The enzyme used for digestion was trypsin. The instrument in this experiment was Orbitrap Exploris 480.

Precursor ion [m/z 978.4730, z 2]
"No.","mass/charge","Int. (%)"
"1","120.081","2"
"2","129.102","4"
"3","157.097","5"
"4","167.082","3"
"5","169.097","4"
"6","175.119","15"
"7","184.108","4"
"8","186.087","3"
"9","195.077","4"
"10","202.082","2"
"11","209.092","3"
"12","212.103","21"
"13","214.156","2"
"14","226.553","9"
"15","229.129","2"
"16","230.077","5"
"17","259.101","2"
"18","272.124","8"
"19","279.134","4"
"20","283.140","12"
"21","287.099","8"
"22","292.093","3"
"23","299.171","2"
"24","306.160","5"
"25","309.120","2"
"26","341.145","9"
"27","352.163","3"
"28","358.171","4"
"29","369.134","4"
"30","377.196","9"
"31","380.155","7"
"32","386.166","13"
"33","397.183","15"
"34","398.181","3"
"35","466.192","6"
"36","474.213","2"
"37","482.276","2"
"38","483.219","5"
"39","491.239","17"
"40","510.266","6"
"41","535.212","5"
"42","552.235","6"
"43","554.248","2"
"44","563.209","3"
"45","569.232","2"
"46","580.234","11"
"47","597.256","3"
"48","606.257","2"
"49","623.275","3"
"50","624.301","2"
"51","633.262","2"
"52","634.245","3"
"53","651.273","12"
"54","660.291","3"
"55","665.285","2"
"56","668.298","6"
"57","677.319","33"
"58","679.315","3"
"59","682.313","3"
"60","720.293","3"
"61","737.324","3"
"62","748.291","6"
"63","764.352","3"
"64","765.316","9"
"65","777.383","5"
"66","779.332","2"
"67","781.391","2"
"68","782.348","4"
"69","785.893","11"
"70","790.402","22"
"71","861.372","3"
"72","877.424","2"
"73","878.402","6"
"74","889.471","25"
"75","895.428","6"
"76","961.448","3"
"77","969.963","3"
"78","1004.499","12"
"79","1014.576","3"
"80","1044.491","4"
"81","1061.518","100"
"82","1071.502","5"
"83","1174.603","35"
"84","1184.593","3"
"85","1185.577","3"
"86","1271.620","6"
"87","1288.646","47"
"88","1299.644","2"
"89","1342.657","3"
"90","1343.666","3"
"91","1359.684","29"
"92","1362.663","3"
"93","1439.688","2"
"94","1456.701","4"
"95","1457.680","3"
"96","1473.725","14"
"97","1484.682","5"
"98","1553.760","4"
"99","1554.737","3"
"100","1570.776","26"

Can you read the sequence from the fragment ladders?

Neutral precursor mass: 1954.931 Da, from m/z 978.4730 at charge 2+.

Stepping through the y ions from the C-terminus, beginning from water plus a proton (19.018):
y1 175.119: +156.101 = R
y2 306.160: +131.041 = M
y3 377.196: +71.036 = A
y4 491.239: +114.043 = N
y5 677.319: +186.080 = W
y6 790.402: +113.083 = L/I
y7 889.471: +99.069 = V
y8 1004.499: +115.028 = D
y9 1061.518: +57.019 = G
y10 1174.603: +113.085 = L/I
y11 1288.646: +114.043 = N
y12 1359.684: +71.038 = A
y13 1473.725: +114.041 = N
y14 1570.776: +97.051 = P
Whole peptide (MH+) minus the last y ion: 385.16 = a gap of unknown composition

b ladder from the N-terminus, baseline proton = 1.007:
b? 157.097: +156.090 = a gap that fits R, or G + V (order open)
b? 272.124: +115.027 = D
b? 386.166: +114.042 = N
b? 483.219: +97.053 = P
b? 668.298: +185.079 = a gap that fits A + N, or G + Q (order open)
b? 782.348: +114.050 = N
b? 895.428: +113.080 = L/I

What the steps support is [156.090 Da]DNPNANLGDVLWNAMR; they leave the rest open. Any L could be I.

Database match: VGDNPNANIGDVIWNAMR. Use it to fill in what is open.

156.090 Da is VG, whose residues add up to 156.090.
The peptide's calculated mass is 1954.932 Da.

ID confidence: 99%
Marked peaks:
  129.102 a2
  157.097 b2
  175.119 y1
  184.108 int(NP-CO)
  186.087 int(NA)
  202.082 int(DN-CO)
  212.103 int(NP)
  230.077 int(DN)
  272.124 b3
  283.140 int(PNA)
  287.099 int(GDN)
  299.171 int(ANI)
  306.160 y2
  358.171 a4
  377.196 y3
  386.166 b4
  397.183 int(NPNA)
  466.192 b5-NH3
  474.213 y4-NH3
  483.219 b5
  491.239 y4
  510.266 int(PNANI)
  580.234 b6-NH3
  651.273 b7-NH3
  660.291 y5-NH3
  668.298 b7
  677.319 y5
  765.316 b8-NH3
  777.383 y14-NH3(2+)
  782.348 b8
  785.893 y14(2+)
  790.402 y6
  878.402 b9-NH3
  889.471 y7
  895.428 b9
  969.963 parent-NH3(2+)
  1004.499 y8
  1044.491 y9-NH3
  1061.518 y9
  1174.603 y10
  1271.620 y11-NH3
  1288.646 y11
  1342.657 y12-NH3
  1343.666 y12-NH3 iso1
  1359.684 y12
  1456.701 y13-NH3
  1473.725 y13
  1553.760 y14-NH3
  1570.776 y14